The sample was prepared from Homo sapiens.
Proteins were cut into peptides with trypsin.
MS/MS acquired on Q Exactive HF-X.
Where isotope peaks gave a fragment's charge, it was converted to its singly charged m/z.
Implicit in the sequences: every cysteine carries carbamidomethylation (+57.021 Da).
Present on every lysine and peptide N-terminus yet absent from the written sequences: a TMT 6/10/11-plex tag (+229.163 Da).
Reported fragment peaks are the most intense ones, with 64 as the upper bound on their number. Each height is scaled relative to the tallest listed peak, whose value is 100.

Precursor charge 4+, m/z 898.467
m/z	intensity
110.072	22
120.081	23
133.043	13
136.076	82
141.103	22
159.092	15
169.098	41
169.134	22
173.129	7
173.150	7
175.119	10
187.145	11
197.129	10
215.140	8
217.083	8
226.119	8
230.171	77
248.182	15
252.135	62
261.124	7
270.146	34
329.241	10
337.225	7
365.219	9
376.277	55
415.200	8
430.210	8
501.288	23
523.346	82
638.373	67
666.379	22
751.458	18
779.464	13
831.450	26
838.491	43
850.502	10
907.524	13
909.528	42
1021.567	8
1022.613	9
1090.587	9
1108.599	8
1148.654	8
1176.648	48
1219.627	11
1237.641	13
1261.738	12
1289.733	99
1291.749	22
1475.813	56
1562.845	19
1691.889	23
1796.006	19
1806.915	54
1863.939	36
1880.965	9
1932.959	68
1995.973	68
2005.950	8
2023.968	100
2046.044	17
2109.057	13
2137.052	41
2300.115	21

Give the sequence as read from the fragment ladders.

The 4+ precursor ion, m/z 898.467, has neutral mass 3589.839 Da.

The y ladder begins at 19.018 (water plus a proton) and is read from the C-terminus:
y1 376.277: +357.259 = K(+229.16)
y2 523.346: +147.069 = F
y3 638.373: +115.027 = D
y4 751.458: +113.085 = L/I
y5 838.491: +87.033 = S
y6 909.528: +71.037 = A
y7 1022.613: +113.085 = L/I
y(n) 1291.749: +269.136 = an unread stretch
From the last y ion up to MH+: 2299.10 = an unread stretch

b fragments, read from the N-terminus, starting with one proton (1.007):
b1 329.241: +328.234 = V with the terminal +229.16
b3 501.288: +172.047 = possibly D + G
b(n) 1176.648: +675.360 = an unread stretch
b(n) 1289.733: +113.085 = L/I
b(n) 1475.813: +186.080 = W
b(n) 1562.845: +87.032 = S
b(n) 1691.889: +129.044 = E
b(n) 1806.915: +115.026 = D
b(n) 1863.939: +57.024 = G
b(n) 2023.968: +160.029 = C(+57.02)
b(n) 2137.052: +113.084 = L/I
b(n) 2300.115: +163.063 = Y

Reading, N- to C-terminus: V[172.047 Da][675.360 Da]LWSEDGCLY[269.136 Da]LASLDFK (unresolved stretches are given as masses). L stands for leucine or isoleucine, which have the same mass.

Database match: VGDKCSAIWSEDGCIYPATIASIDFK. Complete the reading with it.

The gap of 172.047 is GD, calculated 172.048.
The gap of 675.360 is K[TMT6plex]C[Carbamidomethyl]SA, calculated 675.358.
The gap of 269.136 is PAT, calculated 269.138.
Whole peptide: calculated 3589.841 Da, measured 3589.839.

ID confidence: 0.99
Assignments: y1 376.28; y2 523.35; y3 638.37; y4 751.46; y5 838.49; y6 909.53; y7 1022.61; y10 1291.75; b1 329.24; b3 501.29; b7 1176.65; b8 1289.73; b9 1475.81; b10 1562.85; b11 1691.89; b12 1806.92; b13 1863.94; b14 2023.97; b15 2137.05; b16 2300.12; b14-H2O 2005.95; a7 1148.65; a8 1261.74; a14 1995.97; a15 2109.06; internal-PA-CO 141.10; internal-PA 169.10; internal-TI-CO 187.15; internal-TI-H2O 197.13; internal-TI 215.14; internal-SE 217.08; internal-PAT-H2O 252.14; internal-YP 261.12; internal-PAT 270.15; F immonium 120.08; C(cam) immonium 133.04; Y immonium 136.08; W immonium 159.09; intact tag 230.17